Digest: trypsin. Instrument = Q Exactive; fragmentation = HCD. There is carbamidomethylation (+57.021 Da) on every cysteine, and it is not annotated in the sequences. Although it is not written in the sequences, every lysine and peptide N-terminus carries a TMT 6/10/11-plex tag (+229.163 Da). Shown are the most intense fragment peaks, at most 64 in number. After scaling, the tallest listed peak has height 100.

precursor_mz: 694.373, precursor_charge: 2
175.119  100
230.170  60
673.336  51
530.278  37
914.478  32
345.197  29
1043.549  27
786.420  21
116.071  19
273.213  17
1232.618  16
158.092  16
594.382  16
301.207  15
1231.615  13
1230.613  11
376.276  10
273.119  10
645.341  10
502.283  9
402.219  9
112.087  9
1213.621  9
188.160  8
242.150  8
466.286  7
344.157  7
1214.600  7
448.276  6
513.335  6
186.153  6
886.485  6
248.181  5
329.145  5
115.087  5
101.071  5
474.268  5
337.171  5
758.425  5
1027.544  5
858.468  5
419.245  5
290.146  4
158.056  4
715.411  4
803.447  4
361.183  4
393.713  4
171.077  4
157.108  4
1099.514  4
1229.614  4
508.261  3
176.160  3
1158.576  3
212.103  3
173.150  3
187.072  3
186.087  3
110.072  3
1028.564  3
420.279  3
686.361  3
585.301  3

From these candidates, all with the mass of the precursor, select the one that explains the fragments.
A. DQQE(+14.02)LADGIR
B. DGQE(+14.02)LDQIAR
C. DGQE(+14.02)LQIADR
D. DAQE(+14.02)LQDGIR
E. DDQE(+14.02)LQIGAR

DGQE(+14.02)LQIADR, listed as C. Matched fragment ions of the b and y series: 4 for A, 10 for B, 14 for C, 4 for D and 4 for E.

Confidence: 0.90
Assignments: y1 +R = 175.12 | y2 +D = 290.15 | y3 +A = 361.18 | y4 +I = 474.27 | y6 +LQ = 715.41 | y7 +E(+14.02) = 858.47 | y9 +GQ = 1043.55 | b1 +D = 345.20 | b2 +G = 402.22 | b3 +Q = 530.28 | b4 +E(+14.02) = 673.34 | b5 +L = 786.42 | b6 +Q = 914.48 | b9 +IAD = 1213.62 | y1-H2O = 157.11 | y1-NH3 = 158.09 | y2-NH3 = 273.12 | y3-NH3 = 344.16 | y5-NH3 = 585.30 | a3 = 502.28 | a4 = 645.34 | a5 = 758.43 | a6 = 886.49 | internal GQ = 186.09 | internal AD = 187.07 | internal LQ = 242.15 | internal GQE(+14.02) = 329.15 | Imm-Q = 101.07 | Imm-R-NH3 = 112.09 | cleaved tag = 230.17